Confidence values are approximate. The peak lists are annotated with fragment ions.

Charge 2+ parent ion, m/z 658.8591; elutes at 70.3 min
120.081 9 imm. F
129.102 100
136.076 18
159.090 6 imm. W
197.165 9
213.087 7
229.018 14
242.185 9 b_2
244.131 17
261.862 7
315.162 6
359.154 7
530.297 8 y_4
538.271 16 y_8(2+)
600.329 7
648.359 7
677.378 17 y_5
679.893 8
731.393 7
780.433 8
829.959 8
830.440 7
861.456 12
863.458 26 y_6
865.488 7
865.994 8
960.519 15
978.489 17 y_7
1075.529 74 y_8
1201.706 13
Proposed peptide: KIPDWFLNRQ
Est. probability: 0.99
PTMs: none; Chemical formula: C62H93N17O15; Calculated mass: 1315.7037 Da; Precursor error: -0.0 ppm; Matched intensity: 39%; Backbone bonds with an ion: 5 of 9; Observed mass: 1315.704 Da; Residues whose order the peaks leave open: K1-I2, L7-Q10

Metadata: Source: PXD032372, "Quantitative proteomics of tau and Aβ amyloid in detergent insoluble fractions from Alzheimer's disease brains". The sample material stems from Homo sapiens. Sample conditions: material: frontal cortex; clinical group: Alzheimer's disease. Protein cleavage by Lys-N. Instrument = Orbitrap Eclipse; fragmentation = HCD.